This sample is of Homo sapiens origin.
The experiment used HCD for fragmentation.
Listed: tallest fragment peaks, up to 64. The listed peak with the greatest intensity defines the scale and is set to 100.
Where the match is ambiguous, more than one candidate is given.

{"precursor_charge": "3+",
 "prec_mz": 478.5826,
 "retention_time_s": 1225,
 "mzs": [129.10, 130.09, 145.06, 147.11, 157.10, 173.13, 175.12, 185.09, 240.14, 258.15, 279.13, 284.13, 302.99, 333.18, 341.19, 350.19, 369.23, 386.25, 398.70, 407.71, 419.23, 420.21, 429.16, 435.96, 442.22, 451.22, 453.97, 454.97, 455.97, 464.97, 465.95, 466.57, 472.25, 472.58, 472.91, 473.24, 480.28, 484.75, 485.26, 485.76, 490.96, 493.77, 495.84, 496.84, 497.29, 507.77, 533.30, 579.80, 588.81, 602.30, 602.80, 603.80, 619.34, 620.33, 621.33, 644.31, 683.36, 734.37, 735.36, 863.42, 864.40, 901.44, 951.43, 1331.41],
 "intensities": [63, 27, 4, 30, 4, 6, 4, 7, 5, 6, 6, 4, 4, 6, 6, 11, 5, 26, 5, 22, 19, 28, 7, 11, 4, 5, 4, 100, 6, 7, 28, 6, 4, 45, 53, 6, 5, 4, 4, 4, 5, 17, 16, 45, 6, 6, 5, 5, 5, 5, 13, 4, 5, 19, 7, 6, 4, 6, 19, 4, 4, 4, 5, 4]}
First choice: RTKPSEDSLSGQ[+0.9840]K - secure, 99%
Calculated monoisotopic mass: 1432.7158 Da
Precursor error: +7.1 ppm
Share of listed intensity explained: 53%
Backbone bonds with an ion: 10 of 12
From protein: RNA-binding protein FXR2 (FXR2, P51116)
Protein positions: 630-642
Measured neutral mass: 1432.726 Da
Residues whose order the peaks leave open: R1-K3
What each peak is: 129.10 -> y1-18, 130.09 -> y1-17, 145.06 -> internal SG, 147.11 -> y1, 157.10 -> internal PS-28, 185.09 -> internal PS, 258.15 -> y5-18^2, 333.18 -> y3, 341.19 -> b6-18^2, 350.19 -> b6^2, 369.23 -> b3-17, 386.25 -> b3, 398.70 -> b7-18^2, 407.71 -> b7^2, 420.21 -> y4, 429.16 -> internal PSED, 442.22 -> b8-18^2, 451.22 -> b8^2, 472.58 -> precursor-18^3, 472.91 -> precursor-17^3, 507.77 -> b9^2, 533.30 -> y5, 579.80 -> b11^2, 620.33 -> y6, 644.31 -> b12^2, 735.36 -> y7, 864.40 -> y8, 901.44 -> b8, 951.43 -> y9